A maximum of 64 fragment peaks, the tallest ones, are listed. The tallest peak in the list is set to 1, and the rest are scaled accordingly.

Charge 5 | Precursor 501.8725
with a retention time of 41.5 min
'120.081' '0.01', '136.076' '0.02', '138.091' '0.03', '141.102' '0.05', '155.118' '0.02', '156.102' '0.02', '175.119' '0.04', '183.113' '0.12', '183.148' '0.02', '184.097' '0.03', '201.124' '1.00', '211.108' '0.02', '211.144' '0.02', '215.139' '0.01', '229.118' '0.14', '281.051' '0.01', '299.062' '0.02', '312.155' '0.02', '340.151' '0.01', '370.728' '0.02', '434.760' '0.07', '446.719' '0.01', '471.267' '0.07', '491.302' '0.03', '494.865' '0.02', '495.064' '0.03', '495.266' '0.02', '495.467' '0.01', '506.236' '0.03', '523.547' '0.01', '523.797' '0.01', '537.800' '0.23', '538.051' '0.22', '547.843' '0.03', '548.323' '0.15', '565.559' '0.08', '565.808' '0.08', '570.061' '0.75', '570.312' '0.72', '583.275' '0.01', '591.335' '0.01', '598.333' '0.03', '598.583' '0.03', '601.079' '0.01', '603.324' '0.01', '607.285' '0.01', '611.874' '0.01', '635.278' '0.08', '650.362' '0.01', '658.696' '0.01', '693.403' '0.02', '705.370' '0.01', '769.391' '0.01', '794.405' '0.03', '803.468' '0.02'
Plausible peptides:
#1 DLEGYRETRYQLLQLRPAQR	confident
Modifications: none | Elemental formula: C109H177N35O33 | Mass error: +0.5 ppm | Matched intensity: 37% | Bonds covered: 11 of 19 | Taxon: Homo sapiens | Precursor neutral mass: 2504.326 Da | Order not fixed by the main ion series: D1-L2, E3-R6, T8-R9, L15-R16, P17-Q19
Peak assignments: 136.076 = imm. Y | 175.119 = y1 | 201.124 = a2 | 211.108 = b2-H2O | 229.118 = b2 | 340.151 = b3-H2O | 370.728 = y6++ | 434.760 = y7++ | 471.267 = y4 | 491.302 = y8++ | 506.236 = int EGYR | 547.843 = y9++ | 548.323 = y13+++ | 591.335 = y14+++ | 611.874 = y10++ | 693.403 = y11++

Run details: The sample was sourced from Homo sapiens. Protein cleavage by trypsin. Which fragmentation method? HCD.